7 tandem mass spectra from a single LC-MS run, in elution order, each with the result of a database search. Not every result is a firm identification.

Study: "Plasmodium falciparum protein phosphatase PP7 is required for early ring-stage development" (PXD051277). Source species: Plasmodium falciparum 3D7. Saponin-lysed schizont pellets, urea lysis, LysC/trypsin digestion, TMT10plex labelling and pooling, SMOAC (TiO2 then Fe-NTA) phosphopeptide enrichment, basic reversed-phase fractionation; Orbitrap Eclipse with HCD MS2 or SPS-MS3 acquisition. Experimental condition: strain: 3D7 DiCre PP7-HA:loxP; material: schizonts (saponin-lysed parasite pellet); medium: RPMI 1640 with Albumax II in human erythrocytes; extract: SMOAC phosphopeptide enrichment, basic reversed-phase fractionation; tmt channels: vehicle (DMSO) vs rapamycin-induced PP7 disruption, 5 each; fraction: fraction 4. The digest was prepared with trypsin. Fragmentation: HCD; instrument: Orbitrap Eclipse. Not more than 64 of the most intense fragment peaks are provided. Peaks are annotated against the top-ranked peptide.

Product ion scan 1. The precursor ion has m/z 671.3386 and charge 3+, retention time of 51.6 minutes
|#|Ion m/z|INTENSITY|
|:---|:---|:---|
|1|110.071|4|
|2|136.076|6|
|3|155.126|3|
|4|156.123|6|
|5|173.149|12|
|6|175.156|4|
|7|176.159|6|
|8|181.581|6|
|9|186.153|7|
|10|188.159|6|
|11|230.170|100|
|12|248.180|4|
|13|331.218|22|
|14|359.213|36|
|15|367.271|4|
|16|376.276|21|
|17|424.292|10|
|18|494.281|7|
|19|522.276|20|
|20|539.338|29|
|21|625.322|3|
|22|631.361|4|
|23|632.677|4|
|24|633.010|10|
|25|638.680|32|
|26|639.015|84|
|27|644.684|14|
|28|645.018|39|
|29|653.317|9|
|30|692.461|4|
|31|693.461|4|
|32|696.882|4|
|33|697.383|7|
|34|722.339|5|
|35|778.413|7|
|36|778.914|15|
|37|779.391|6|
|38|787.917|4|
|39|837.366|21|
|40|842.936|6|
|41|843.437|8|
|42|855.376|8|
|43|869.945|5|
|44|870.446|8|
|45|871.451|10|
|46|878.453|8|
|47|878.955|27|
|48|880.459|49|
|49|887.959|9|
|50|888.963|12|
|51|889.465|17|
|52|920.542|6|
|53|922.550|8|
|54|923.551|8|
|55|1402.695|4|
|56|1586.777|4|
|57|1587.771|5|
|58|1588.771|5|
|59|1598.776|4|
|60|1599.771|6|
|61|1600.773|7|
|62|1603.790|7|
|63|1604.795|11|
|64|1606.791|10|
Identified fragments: y1 376.28, y2^2+ 367.27, y3^2+ 424.29, y5^2+ 539.34, b1 359.21, b2 522.28, b3 653.32, y7-98^2+ 631.36, y8-98^2+ 696.88, y9-98^2+ 778.41, b4-98 722.34, b5-98 837.37, a1 331.22, a2 494.28, a3 625.32, parent-98^3+ 638.68, imm Y 136.08, intact tag 230.17, y8-98^2+ M+1 697.38
Ranked matches:
1. (+229.16)-EYMS(+79.97)DTENK(+229.16)K(+229.16)	0.90
2. (+229.16)-EYMSDT(+79.97)ENK(+229.16)K(+229.16)	0.10
The site of the modification is ambiguous.
PTMs: a TMT 6/10/11-plex tag on the N-terminus, phosphorylation on S4, a TMT 6/10/11-plex tag on K9 and a TMT 6/10/11-plex tag on K10
Theoretical neutral mass: 2010.9942 Da
Intensity explained: 41%
Source protein: F-box domain-containing protein (PF3D7_0619700, C6KT37)
Protein's organism: Plasmodium falciparum
Measured neutral mass: 2010.994 Da

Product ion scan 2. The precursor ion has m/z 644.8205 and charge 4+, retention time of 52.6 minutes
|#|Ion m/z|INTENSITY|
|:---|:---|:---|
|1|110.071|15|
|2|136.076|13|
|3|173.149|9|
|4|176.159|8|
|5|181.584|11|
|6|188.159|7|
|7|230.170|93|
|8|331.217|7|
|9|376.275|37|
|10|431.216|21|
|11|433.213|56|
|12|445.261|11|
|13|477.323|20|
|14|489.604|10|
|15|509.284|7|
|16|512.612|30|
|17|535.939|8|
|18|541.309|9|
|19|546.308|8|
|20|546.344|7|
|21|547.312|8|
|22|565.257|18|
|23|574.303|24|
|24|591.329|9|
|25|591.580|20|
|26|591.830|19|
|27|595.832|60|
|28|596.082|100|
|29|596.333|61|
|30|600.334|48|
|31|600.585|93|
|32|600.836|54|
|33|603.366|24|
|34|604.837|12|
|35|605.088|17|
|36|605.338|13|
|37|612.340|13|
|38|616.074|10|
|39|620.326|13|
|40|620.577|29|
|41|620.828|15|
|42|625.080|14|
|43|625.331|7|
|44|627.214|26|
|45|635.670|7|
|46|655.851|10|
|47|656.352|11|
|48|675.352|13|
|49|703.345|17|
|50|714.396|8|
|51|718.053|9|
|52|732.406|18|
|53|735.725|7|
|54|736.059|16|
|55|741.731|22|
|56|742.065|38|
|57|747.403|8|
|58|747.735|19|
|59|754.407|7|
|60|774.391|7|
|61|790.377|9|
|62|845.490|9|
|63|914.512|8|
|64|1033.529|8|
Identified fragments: y1 376.28, y2 477.32, b1 331.22, b2 445.26, b3 574.30, b4 703.35, b5 790.38, b7^2+ 655.85, b8^3+ 489.60, y3-98 546.34, y4-98 603.37, y5-98 732.41, y6-98 845.49, a3 546.31, a4 675.35, parent-98^4+ 620.33, imm Y 136.08, intact tag 230.17, parent-98^4+ M+1 620.58, parent-98^4+ M+2 620.83, b7^2+ M+1 656.35
Ranked matches:
1. (+229.16)-TNEESYK(+229.16)RS(+79.97)IEGS(+79.97)TK(+229.16)	0.85
2. (+229.16)-TNEESY(+79.97)K(+229.16)RSIEGS(+79.97)TK(+229.16)	0.15
The site of the modification is ambiguous.
PTMs: a TMT 6/10/11-plex tag on the N-terminus, a TMT 6/10/11-plex tag on K7, phosphorylation on S9, phosphorylation on S13 and a TMT 6/10/11-plex tag on K15
Theoretical neutral mass: 2575.2541 Da
Intensity explained: 30%
Source protein: peptidylprolyl isomerase (PF3D7_0812500, Q8IAW1)
Protein's organism: Plasmodium falciparum
Measured neutral mass: 2575.253 Da

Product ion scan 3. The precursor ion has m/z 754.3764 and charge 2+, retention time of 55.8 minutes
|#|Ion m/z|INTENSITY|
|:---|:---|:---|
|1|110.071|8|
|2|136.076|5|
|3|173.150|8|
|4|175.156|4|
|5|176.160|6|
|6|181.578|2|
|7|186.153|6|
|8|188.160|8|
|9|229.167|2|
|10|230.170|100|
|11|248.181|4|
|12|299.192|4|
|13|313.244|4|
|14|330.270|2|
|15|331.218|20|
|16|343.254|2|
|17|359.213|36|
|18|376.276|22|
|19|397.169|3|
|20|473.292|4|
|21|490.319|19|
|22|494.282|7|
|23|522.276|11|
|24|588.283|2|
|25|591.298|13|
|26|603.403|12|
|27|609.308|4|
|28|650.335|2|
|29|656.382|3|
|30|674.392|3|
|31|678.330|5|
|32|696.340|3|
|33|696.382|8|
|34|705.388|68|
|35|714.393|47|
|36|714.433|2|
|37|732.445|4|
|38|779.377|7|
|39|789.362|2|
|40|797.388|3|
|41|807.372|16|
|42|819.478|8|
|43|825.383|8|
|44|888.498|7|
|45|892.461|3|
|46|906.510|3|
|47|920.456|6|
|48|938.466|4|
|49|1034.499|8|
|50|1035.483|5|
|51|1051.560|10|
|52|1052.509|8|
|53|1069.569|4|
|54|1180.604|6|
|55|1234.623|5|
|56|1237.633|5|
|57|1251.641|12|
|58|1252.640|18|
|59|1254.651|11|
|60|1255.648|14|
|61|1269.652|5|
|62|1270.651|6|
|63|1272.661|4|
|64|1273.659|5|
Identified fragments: y1 376.28, y2 490.32, y3 603.40, y4 732.45, y5 819.48, b1 359.21, b2 522.28, y2-17 473.29, y4-18 714.43, y6-98 888.50, y7-98 1051.56, b3-98 591.30, b4-98 678.33, b5-98 807.37, b6-98 920.46, b7-98 1034.50, a1 331.22, a2 494.28, parent-98^2+ 705.39, imm Y 136.08, intact tag 230.17
Ranked matches:
1. (+229.16)-EYS(+79.97)SEINK(+229.16)	0.50
2. (+229.16)-EYSS(+79.97)EINK(+229.16)	0.50
The site of the modification is ambiguous.
Source protein: BSD-domain protein, putative (PF3D7_0914900, Q8I303)
Protein's organism: Plasmodium falciparum
Measured neutral mass: 1506.738 Da

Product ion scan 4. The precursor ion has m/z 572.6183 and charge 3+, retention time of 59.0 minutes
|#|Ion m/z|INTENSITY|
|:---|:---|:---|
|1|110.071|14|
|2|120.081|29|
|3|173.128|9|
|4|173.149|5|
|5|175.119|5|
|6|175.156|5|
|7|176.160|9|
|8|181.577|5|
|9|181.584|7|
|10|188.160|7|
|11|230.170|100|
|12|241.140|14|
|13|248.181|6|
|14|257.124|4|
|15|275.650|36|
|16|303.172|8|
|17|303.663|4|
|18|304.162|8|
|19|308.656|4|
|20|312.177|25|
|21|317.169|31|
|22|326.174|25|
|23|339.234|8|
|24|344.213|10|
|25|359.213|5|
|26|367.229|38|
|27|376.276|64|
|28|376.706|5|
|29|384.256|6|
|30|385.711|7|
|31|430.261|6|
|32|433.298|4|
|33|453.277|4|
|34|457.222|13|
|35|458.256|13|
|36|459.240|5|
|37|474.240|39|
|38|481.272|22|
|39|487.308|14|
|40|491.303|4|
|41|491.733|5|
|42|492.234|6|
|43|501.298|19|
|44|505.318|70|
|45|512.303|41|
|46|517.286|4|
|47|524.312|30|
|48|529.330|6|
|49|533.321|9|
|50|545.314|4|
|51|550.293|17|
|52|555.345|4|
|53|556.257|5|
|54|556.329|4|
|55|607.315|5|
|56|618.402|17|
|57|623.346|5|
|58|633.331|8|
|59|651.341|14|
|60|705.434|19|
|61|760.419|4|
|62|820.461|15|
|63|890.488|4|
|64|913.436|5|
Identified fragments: y1 376.28, y2 505.32, y3 618.40, y4 705.43, y5 820.46, b1 367.23, b2 481.27, b2^2+ 241.14, y2-18 487.31, y4-18^2+ 344.21, b3-98 550.29, b3-98^2+ 275.65, b4-98 651.34, b4-98^2+ 326.17, b6-98 913.44, b6-98^2+ 457.22, a1 339.23, a2 453.28, imm H 110.07, imm F 120.08, intact tag 230.17
Ranked matches:
1. (+229.16)-HNS(+79.97)TFDSLEK(+229.16)	0.95
PTMs: a TMT 6/10/11-plex tag on the N-terminus, phosphorylation on S3 and a TMT 6/10/11-plex tag on K10
Theoretical neutral mass: 1714.8333 Da
Intensity explained: 58%
Source protein: Uncharacterized protein (PF3D7_0606000, C6KSQ8)
Protein's organism: Plasmodium falciparum
Measured neutral mass: 1714.833 Da

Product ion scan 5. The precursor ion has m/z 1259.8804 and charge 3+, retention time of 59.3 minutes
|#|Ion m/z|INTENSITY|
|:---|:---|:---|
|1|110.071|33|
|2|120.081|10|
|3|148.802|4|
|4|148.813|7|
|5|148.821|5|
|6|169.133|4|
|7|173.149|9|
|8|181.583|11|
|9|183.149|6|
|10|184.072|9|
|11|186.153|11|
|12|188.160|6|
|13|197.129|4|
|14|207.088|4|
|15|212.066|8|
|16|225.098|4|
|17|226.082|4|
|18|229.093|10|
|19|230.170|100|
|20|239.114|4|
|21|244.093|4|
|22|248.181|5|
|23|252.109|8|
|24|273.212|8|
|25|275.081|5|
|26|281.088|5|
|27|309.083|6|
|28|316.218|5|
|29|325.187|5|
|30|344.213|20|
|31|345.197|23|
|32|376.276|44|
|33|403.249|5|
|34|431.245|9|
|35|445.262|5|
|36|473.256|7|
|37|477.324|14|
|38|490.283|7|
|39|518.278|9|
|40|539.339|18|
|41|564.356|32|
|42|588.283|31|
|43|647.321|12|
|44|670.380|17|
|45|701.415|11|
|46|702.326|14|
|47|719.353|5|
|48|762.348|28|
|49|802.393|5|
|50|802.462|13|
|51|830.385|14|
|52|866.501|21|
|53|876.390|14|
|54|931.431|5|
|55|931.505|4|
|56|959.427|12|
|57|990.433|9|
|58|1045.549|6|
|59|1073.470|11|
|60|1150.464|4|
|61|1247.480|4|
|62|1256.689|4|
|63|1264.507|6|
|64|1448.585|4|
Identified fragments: y1 376.28, y2 539.34, y3 670.38, y5 866.50, b1 345.20, b2 473.26, b3 588.28, b4 702.33, b5 830.39, b6 959.43, b7 1073.47, b10 1448.59, a2 445.26, a5 802.39, a6 931.43, imm H 110.07, imm F 120.08, intact tag 230.17
Ranked matches:
1. (+229.16)-DQDNQENC(+57.02)NTFHNNNNNNVDNS(+79.97)PVMYK(+229.16)	0.90
PTMs: a TMT 6/10/11-plex tag on the N-terminus, carbamidomethylation on C8, phosphorylation on S22 and a TMT 6/10/11-plex tag on K27
Theoretical neutral mass: 3776.5987 Da
Intensity explained: 50%
Source protein: RFTS domain-containing protein (PF3D7_1448500, Q8IKY8)
Protein's organism: Plasmodium falciparum
Measured neutral mass: 3776.619 Da
Probable second peptide in the scan: (+229.16)-NSSEDNNC(+57.02)NFS(+79.97)ENNISNNASPINETHSTK(+229.16), charge 3, m/z 1259.55; its peaks: b2 431.25, y2 477.32, b3 518.28, y3 564.36, b4 647.32, y4 701.42, b5 762.35, y5 802.46, b6 876.39, y6 931.51, b7 990.43, y7 1045.55, b8 1150.46, b9 1264.51

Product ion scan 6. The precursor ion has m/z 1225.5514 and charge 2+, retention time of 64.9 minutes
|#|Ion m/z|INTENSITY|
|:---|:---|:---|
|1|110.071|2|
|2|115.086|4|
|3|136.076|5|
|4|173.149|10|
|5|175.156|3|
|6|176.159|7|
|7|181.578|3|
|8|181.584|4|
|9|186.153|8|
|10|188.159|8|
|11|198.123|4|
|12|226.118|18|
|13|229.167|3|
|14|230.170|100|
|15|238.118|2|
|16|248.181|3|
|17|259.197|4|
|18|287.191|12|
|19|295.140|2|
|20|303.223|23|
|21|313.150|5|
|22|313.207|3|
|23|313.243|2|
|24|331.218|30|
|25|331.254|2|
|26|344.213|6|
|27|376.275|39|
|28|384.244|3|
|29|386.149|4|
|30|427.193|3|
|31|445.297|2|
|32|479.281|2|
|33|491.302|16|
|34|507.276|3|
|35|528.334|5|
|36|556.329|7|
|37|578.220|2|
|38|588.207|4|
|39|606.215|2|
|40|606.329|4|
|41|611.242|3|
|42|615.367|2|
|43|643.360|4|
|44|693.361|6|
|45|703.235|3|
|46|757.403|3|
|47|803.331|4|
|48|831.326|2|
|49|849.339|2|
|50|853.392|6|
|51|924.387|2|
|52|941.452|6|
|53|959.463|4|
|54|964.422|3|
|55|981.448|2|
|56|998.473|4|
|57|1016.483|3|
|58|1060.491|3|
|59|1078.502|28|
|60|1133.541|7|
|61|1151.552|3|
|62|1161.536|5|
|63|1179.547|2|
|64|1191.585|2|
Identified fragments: y1 376.28, y2 491.30, y3 606.33, y4 693.36, y5 853.39, y6 981.45, y7 1078.50, y8 1191.59, b1 331.22, b3 556.33, b4 643.36, b5 757.40, y6-17 964.42, y7-18 1060.49, b7-98 941.45, b8-98 998.47, b9-98 1161.54, a1 303.22, a3 528.33, a4 615.37, int. PQ-28 198.12, int. PQ 226.12, int. PQS-18 295.14, int. PQS 313.15, int. PQC(+57.02) 386.15, int. PQSN 427.19, int. PQC(+57.02)SD 588.21, int. PQC(+57.02)SDD 703.24, imm Y 136.08, intact tag 230.17
Ranked matches:
1. (+229.16)-TPQSNS(+79.97)DGYIPQC(+57.02)SDDK(+229.16)	0.70
2. (+229.16)-TPQSNSDGY(+79.97)IPQC(+57.02)SDDK(+229.16)	0.30
The site of the modification is ambiguous.
Source protein: Tudor staphylococcal nuclease (PF3D7_1136300, Q8II01)
Protein's organism: Plasmodium falciparum
Measured neutral mass: 2449.088 Da

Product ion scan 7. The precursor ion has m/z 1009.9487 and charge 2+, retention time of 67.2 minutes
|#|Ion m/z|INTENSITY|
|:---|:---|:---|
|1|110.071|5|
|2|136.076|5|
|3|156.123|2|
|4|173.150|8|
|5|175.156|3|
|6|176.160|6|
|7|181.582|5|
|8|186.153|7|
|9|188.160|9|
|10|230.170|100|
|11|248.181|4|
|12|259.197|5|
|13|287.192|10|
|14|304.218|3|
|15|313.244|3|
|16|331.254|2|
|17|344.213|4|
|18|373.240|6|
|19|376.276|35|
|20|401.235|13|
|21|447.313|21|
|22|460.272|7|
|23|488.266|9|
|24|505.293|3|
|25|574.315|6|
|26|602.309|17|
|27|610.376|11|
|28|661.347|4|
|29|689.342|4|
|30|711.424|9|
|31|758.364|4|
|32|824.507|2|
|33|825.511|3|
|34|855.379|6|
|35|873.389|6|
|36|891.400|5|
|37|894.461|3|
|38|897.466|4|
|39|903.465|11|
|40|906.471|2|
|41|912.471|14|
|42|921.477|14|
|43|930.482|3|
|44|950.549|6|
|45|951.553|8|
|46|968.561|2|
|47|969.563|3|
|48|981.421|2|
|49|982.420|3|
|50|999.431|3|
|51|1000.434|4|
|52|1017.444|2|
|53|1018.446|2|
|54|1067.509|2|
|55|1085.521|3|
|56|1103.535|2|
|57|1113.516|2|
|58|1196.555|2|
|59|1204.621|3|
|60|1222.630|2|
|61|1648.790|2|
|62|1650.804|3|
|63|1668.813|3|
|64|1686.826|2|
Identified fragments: y1 376.28, y2 447.31, y3 610.38, y4 711.42, y5 824.51, b1 287.19, b2 401.24, b3 488.27, b4 602.31, b5 689.34, y7-98 950.55, b6-98 758.36, b7-98 873.39, a1 259.20, a2 373.24, a3 460.27, a4 574.32, a5 661.35, imm Y 136.08, intact tag 230.17
Ranked matches:
1. (+229.16)-GNSNSS(+79.97)DGS(+79.97)ITYAK(+229.16)	0.95
PTMs: a TMT 6/10/11-plex tag on the N-terminus, phosphorylation on S6, phosphorylation on S9 and a TMT 6/10/11-plex tag on K14
Theoretical neutral mass: 2017.8801 Da
Intensity explained: 60%
Source protein: AP2 domain transcription factor, putative (PF3D7_1107800, Q8IIS4)
Protein's organism: Plasmodium falciparum
Measured neutral mass: 2017.883 Da